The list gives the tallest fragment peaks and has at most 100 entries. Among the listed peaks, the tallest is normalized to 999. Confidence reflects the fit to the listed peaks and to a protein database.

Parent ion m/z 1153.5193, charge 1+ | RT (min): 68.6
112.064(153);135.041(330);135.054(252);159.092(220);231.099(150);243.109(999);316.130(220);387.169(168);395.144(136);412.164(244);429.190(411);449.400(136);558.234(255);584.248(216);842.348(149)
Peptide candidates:
1. NQWEALTEY	0.95
Modified residues: none
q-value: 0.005
Protein match: Transformation/transcription domain-associated protein (TRRAP, Q9Y4A5)
Order taken from the database: N1-Q2, A5-L6, T7-Y9
Peak identities: y3 412.164, b2 243.109, b3 429.190, b4 558.234, internal TE 231.099, internal WE 316.130, internal WEA 387.169, Imm-W 159.092

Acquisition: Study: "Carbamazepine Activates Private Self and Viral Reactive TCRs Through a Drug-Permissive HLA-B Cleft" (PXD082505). The sample is from Homo sapiens. Sample details: strain: 721.221 B-lymphoblastoid cell line (monoallelic HLA); material: cells; genotype: HLA-B*15:02; treatment: no drug; extract: HLA class I-bound peptides (W6/32 immunoprecipitation, acid elution). Measurement was carried out with no protease digestion. Mass spectrometer Orbitrap Fusion, fragmentation HCD.